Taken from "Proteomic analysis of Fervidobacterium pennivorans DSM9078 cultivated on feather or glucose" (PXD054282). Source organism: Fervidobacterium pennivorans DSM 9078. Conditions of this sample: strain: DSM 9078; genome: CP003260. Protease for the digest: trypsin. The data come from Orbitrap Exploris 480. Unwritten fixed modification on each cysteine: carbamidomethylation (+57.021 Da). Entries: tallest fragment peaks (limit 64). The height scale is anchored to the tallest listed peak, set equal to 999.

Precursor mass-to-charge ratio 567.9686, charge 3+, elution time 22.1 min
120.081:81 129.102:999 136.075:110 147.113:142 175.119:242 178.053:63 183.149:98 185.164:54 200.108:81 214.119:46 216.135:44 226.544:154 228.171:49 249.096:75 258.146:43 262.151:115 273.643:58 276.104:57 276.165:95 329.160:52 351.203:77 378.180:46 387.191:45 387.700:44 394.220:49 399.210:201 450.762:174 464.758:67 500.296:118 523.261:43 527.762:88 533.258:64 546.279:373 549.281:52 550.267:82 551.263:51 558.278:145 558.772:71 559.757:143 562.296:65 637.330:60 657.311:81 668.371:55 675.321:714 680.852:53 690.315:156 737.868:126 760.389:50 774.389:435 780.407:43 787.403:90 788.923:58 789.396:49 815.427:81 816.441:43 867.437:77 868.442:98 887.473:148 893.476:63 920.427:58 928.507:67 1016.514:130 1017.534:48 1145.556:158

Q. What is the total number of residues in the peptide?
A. The peptide has 14 residues.

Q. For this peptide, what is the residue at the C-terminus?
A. R, that is, arginine.

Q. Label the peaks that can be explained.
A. 175.119 = y1 +R, 262.151 = y2 +S, 399.210 = y3 +H, 200.108 = y3++, 546.279 = y4 +F, 273.643 = y4++, 675.321 = y5 +E, 774.389 = y6 +V, 387.700 = y6++, 887.473 = y7 +L, 1016.514 = y8 +E, 1145.556 = y9 +E, 637.330 = y10++ +K, 680.852 = y11++ +S, 737.868 = y12++ +N, 787.403 = y13++ +V, 228.171 = b2 +KV, 815.427 = b7, 928.507 = b8 +L, 464.758 = b8++, 657.311 = y5-H2O, 329.160 = y5-H2O++, 668.371 = b6-H2O, 562.296 = parent-NH3+++, 214.119 = int VN, 216.135 = int SK, 258.146 = int KE, 120.081 = F immonium

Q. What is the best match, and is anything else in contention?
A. KVNSKEELVEFHSR
Estimated confidence: very strong